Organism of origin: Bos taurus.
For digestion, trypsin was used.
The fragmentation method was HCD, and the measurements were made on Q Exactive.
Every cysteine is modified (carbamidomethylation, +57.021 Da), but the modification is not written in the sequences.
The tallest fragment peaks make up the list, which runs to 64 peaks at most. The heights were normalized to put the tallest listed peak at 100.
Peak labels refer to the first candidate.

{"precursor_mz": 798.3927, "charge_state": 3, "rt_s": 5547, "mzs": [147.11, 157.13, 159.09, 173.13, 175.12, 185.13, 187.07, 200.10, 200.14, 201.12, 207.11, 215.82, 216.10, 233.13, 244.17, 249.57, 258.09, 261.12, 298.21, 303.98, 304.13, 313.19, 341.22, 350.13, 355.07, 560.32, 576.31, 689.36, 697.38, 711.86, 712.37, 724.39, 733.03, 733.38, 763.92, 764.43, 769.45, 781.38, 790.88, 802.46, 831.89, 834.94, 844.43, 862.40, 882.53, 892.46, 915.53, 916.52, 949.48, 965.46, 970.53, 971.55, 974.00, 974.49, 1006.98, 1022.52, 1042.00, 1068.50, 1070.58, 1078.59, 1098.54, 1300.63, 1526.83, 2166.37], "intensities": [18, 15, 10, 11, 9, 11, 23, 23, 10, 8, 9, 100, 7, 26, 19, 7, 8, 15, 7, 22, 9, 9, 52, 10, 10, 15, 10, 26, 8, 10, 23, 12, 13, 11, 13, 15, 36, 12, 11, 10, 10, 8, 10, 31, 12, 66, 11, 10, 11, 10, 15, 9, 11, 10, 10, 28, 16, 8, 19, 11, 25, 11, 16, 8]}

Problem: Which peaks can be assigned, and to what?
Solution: [(175.12, "y1+"), (560.32, "y5+"), (689.36, "y6+"), (915.53, "y8+"), (1078.59, "y9+"), (1526.83, "y13+"), (763.92, "y13++"), (892.46, "y15++"), (974.00, "y16++"), (1022.52, "y17++"), (187.07, "b2+"), (350.13, "b3+"), (834.94, "y14-H2O++"), (764.43, "y13++ isotope")]

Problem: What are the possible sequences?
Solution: EGYPYPCPHTLYLLESANLR, probability 99%

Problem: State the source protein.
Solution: Large ribosomal subunit protein mL37 (MRPL37, A4FUC0), residues 281 to 300.

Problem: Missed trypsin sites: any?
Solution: Missed cleavages: none.

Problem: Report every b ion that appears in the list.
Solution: b2 and b3.

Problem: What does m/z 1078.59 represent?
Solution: Identity of m/z 1078.59: y9+ - the last 9 residues (YLLESANLR), charge 1+.